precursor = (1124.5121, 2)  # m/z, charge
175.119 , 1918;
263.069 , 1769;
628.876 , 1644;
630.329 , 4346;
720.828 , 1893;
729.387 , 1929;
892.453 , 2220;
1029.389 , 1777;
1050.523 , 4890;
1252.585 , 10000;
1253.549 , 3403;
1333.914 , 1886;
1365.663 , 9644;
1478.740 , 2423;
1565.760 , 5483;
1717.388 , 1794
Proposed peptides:
#1 GEM(+15.99)DSFSLISDSAYVAQNAAR: 90%
Molecular formula: C94H146N26O36S
Precursor error: -0.8 ppm
Matched intensity: 78%
Bond coverage: 9 of 20
Protein: Activating signal cointegrator 1 complex subunit 3 (ASCC3, Q8N3C0)
Taxon: Homo sapiens
Precursor neutral mass: 2247.010 Da
Marked peaks: y1 at 175.119, y6 at 630.329, y7 at 729.387, y8 at 892.453, y10 at 1050.523, y12 at 1252.585, y13 at 1365.663, y14 at 1478.740, y15 at 1565.760, int. M(+15.99)D at 263.069

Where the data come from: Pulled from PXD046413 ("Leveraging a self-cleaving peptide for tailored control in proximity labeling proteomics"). Source organism: Homo sapiens. The study tests a T2A self-cleaving peptide (Split) and a non-cleaving mutant (Link) so that the protein of interest serves in both the experimental and control TurboID proximity labeling setups with matched expression. It applies this design to identify interactors of the glucocorticoid receptor and the SARS-CoV-2 nucleocapsid and NSP7 proteins in doxycycline-inducible human cells. Experimental condition: material: cells; extract: streptavidin pull-down of biotinylated proteins. The enzyme used for digestion was trypsin. Spectrometer: Q Exactive HF. Fragments with a clear isotope pattern were recalculated as singly charged ions.